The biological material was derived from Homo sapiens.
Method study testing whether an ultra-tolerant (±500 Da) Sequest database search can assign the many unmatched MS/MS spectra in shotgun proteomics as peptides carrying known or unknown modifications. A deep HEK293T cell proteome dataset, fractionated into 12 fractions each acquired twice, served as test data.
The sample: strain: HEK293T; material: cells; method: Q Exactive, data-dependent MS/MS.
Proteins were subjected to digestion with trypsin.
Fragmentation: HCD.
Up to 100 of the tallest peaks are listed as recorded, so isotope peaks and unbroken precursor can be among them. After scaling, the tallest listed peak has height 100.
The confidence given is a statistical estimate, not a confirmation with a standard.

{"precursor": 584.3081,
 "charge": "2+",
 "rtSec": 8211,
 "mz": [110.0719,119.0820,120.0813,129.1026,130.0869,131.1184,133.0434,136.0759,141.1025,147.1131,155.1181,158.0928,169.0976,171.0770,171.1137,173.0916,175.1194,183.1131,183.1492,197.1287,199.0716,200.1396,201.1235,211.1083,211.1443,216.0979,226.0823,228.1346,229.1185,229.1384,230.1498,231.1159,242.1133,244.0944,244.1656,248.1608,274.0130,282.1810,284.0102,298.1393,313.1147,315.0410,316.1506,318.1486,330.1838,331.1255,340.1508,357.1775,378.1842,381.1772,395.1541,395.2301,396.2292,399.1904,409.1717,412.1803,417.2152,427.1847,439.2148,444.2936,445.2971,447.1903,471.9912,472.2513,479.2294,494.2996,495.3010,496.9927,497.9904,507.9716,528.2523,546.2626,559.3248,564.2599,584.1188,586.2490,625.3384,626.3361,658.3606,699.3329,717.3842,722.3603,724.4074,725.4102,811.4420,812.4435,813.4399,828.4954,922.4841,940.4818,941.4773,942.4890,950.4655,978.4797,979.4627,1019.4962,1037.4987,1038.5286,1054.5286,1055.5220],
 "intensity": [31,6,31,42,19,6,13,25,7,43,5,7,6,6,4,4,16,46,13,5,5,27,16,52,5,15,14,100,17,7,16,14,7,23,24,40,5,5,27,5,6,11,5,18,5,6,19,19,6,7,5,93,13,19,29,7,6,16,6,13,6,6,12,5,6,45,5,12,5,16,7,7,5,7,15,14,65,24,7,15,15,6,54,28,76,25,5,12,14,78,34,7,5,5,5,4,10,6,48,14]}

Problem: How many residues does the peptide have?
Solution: Peptide length = 10 residues.

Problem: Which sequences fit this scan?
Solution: LNESVMVFTK
ID confidence: 99%
Alternative assignments: nothing close

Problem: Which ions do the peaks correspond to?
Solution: 120.0813 F immonium, 129.1026 y1-H2O, 130.0869 y1-NH3, 147.1131 y1, 200.1396 a2, 211.1083 b2-NH3, 216.0979 int(NE-CO), 226.0823 int(NE-H2O), 228.1346 b2, 229.1384 b2 iso1, 230.1498 y2-H2O, 231.1159 int(VM), 244.0944 int(NE), 248.1608 y2, 298.1393 int(ESV-H2O), 313.1147 int(NES-H2O), 316.1506 int(ESV), 318.1486 int(SVM), 330.1838 int(VMV), 331.1255 int(NES), 340.1508 b3-NH3, 357.1775 b3, 378.1842 int(MVF), 395.2301 y3, 417.2152 int(SVMV), 427.1847 b4-NH3, 447.1903 int(ESVM), 479.2294 int(MVFT), 494.2996 y4, 495.3010 y4 iso1, 625.3384 y5, 626.3361 y5 iso1, 724.4074 y6, 725.4102 y6 iso1, 811.4420 y7, 812.4435 y7 iso1, 813.4399 y7 iso2, 940.4818 y8, 941.4773 y8 iso1, 942.4890 y8 iso2, 1037.4987 y9-NH3, 1054.5286 y9

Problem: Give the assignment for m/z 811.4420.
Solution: Identity of m/z 811.4420: y7 - the last 7 residues (SVMVFTK), charge 1+.

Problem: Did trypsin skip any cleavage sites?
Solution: No.

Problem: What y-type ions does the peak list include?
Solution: y1, y2, y3, y4, y5, y6, y7, y8 and y9.